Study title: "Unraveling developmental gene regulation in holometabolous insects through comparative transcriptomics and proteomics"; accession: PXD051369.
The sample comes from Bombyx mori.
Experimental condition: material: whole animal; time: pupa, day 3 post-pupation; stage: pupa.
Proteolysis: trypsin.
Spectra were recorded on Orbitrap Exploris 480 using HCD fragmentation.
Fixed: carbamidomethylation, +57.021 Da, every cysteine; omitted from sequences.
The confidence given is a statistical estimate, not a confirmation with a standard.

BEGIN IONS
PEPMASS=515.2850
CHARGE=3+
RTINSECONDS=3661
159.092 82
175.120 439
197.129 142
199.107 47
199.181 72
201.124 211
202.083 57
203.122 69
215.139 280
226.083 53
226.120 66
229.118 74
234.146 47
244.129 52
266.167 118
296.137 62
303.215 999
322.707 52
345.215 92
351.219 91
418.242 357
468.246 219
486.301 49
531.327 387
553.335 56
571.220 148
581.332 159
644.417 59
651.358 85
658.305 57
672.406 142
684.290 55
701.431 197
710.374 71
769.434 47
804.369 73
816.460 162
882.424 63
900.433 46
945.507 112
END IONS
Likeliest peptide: EIKDIEDGLIDKR
Reliability: 99%
Not ruled out: none close
Chemical formula: C66H114N18O24
Error: +5.1 ppm
Intensity explained: 75%
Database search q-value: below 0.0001
Observed mass: 1542.833 Da
Fragment ions: 175.120 -> y1, 201.124 -> int DI-28, 215.139 -> a2, 229.118 -> int DI, 244.129 -> int KD, 266.167 -> y4^2+, 303.215 -> y2, 322.707 -> y5^2+, 351.219 -> y6^2+, 418.242 -> y3, 468.246 -> b4-18, 531.327 -> y4, 581.332 -> b5-18, 644.417 -> y5, 651.358 -> y11^2+, 701.431 -> y6, 710.374 -> b6-18, 816.460 -> y7, 882.424 -> b8-18, 900.433 -> b8, 945.507 -> y8